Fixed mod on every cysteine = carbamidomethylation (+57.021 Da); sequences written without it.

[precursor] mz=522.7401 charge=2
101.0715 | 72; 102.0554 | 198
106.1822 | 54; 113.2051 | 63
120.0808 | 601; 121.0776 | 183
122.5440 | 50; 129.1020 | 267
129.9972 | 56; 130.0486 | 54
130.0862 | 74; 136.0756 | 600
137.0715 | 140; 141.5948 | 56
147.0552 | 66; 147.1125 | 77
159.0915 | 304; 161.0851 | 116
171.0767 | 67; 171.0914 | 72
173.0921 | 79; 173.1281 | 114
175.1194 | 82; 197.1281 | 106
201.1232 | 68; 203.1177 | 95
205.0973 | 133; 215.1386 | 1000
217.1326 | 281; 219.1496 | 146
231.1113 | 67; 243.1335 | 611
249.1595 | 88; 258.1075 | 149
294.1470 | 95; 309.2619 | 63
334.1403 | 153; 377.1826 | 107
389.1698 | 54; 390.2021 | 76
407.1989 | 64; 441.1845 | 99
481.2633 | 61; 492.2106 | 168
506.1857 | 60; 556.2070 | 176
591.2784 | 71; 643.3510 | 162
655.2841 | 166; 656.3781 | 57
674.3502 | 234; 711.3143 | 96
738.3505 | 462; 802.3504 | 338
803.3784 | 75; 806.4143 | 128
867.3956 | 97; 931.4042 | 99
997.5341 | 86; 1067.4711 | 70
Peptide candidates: {"LEFVDM[Oxidation]M[Oxidation]K": "99%"}
Explained intensity: 50%; Protein match: glutathione transferase (GSTF1, A9SCV0); Protein positions: 31-38; Species: Physcomitrium patens; Observed mass: 1043.466 Da; Residues the ladder does not order: none
Annotation: 147.1125 y1, 294.1470 y2, 441.1845 y3, 556.2070 y4, 655.2841 y5, 802.3504 y6, 931.4042 y7, 243.1335 b2, 390.2021 b3, 129.1020 y1-H2O, 130.0862 y1-NH3, 377.1826 y3-CH4SO, 492.2106 y4-CH4SO, 591.2784 y5-CH4SO, 738.3505 y6-CH4SO, 867.3956 y7-CH4SO, 215.1386 a2, 102.0554 imm. E, 120.0808 imm. F

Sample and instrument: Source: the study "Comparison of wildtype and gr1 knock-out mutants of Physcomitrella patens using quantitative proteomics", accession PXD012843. The sample was prepared from Physcomitrium patens. Peptides were produced with trypsin as the protease. Acquisition: HCD on Q Exactive.